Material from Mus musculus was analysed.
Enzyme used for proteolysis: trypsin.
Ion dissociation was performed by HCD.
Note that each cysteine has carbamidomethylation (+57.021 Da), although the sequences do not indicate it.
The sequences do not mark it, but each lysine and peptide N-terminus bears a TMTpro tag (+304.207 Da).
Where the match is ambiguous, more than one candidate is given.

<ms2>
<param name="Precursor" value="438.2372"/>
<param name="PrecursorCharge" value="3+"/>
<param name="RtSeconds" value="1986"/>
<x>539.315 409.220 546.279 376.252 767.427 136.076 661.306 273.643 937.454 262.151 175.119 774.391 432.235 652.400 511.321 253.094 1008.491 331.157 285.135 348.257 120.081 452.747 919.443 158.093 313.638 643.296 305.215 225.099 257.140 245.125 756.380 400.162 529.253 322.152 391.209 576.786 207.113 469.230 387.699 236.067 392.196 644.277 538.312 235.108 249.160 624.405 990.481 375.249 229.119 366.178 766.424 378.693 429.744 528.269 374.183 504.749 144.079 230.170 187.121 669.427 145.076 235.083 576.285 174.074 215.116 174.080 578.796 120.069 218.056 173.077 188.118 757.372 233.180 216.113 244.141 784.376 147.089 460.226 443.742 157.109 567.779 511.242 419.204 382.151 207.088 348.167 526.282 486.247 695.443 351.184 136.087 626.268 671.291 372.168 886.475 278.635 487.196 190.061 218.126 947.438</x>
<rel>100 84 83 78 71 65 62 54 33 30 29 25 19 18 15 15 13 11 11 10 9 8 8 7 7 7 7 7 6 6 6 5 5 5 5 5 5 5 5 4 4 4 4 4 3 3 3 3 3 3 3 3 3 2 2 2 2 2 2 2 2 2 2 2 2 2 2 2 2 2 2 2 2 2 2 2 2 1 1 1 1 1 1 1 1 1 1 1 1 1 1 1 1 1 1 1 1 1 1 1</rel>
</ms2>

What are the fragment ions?
m/z 120.081: imm. F
m/z 136.076: imm. Y
m/z 157.109: y1-H2O
m/z 158.093: y1-NH3
m/z 175.119: y1
m/z 207.113: int(FS-CO)
m/z 225.099: int(DH-CO)
m/z 229.119: int(LD)
m/z 235.108: int(FS)
m/z 244.141: y2-H2O
m/z 245.125: y2-NH3
m/z 253.094: int(DH)
m/z 257.140: int(HF-CO)
m/z 262.151: y2
m/z 273.643: y4++
m/z 285.135: int(HF)
m/z 305.215: intact tag
m/z 322.152: y5-H2O++
m/z 331.157: y5++
m/z 348.257: a1
m/z 366.178: int(LDH)
m/z 372.168: int(HFS)
m/z 376.252: b1
m/z 378.693: y6-H2O++
m/z 387.699: y6++
m/z 391.209: y3-H2O
m/z 392.196: y3-NH3
m/z 400.162: int(DHF)
m/z 409.220: y3
m/z 432.235: p-H2O+++
m/z 443.742: b5-H2O++
m/z 452.747: b5++
m/z 460.226: y7-H2O++
m/z 469.230: y7++
m/z 487.196: int(DHFS)
m/z 511.321: a2
m/z 526.282: b6++
m/z 528.269: y4-H2O
m/z 529.253: y4-NH3
m/z 539.315: b2
m/z 546.279: y4
m/z 624.405: a3
m/z 643.296: y5-H2O
m/z 644.277: y5-NH3
m/z 652.400: b3
m/z 661.306: y5
m/z 756.380: y6-H2O
m/z 767.427: b4
m/z 774.391: y6
m/z 886.475: b5-H2O
m/z 919.443: y7-H2O
m/z 937.454: y7

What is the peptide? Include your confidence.
#1 AYLDHFSR (confidence 0.99)

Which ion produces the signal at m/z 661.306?
m/z 661.306 is due to y5, that is, the last 5 residues (DHFSR), charge 1+.

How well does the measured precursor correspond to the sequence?
Compared with the calculated m/z (438.2372), the error amounts to +0.1 ppm.

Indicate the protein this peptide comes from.
Inactive hydroxysteroid dehydrogenase-like protein 1 (Hsdl1, Q8BTX9), residues 223 to 230.

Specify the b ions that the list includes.
b1, b2, b3, b4, b5 and b6.